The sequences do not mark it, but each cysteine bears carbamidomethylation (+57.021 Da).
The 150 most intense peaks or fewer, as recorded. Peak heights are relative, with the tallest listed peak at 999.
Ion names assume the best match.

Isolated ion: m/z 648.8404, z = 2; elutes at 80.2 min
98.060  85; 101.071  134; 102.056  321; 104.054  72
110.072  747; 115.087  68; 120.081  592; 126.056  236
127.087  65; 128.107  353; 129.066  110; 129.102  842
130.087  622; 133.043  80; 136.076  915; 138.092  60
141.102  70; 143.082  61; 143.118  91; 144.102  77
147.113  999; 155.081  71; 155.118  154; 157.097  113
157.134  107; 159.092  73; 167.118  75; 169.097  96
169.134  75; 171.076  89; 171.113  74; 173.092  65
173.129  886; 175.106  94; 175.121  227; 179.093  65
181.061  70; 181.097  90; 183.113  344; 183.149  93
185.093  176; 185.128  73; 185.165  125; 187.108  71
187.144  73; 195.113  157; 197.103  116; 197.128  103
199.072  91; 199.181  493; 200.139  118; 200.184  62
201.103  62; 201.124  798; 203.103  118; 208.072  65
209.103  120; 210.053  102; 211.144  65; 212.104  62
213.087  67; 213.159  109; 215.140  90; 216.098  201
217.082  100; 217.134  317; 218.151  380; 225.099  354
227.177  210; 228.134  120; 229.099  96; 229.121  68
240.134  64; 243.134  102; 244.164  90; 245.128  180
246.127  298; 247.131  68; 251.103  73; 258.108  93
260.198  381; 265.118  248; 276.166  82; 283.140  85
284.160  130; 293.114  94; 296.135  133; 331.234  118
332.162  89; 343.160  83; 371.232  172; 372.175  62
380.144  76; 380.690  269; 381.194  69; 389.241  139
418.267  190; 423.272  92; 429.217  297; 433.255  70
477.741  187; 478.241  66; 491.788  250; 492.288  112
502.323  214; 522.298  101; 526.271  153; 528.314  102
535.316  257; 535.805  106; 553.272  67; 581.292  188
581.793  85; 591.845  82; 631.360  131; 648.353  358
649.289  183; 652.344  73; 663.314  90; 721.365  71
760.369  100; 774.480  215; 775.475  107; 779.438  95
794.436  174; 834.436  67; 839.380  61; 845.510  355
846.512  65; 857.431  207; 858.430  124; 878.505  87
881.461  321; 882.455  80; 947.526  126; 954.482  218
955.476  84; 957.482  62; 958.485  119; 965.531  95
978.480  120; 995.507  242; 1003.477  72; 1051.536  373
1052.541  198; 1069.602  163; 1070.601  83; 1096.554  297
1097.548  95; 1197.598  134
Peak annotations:
147.11 y1
260.20 y2
389.24 y3
502.32 y4
631.36 y5
794.44 y6
881.46 y7
995.51 y8
1096.55 y9
1197.60 y10
201.12 b2
129.10 y1-H2O
130.09 y1-NH3
371.23 y3-H2O
978.48 y8-NH3
183.11 b2-H2O
284.16 b3-H2O
173.13 a2
372.18 int(ELE)
380.14 int(SYE)
102.06 Imm-E
136.08 Imm-Y
1097.55 y9+i
Call: VTTNSYELELK, near certain, 99%
Modifications: none
Formula: C57H93N13O21
Calculated mass: 1295.6609 Da
Bonds covered: 10 of 10
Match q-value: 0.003
Protein match: Piwi domain-containing protein (vsra-1, A0ACB0XJX6)
Measured neutral mass: 1295.666 Da

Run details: Species in the dataset: Caenorhabditis elegans and Homo sapiens. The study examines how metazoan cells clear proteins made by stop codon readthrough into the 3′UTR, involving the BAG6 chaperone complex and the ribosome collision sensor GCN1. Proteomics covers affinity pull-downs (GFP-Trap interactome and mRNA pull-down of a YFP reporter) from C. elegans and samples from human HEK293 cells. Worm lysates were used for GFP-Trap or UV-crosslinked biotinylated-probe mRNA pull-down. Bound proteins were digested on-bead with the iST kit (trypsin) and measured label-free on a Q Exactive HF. The digest was prepared with trypsin. Fragmentation was carried out by HCD, with Q Exactive HF as the instrument.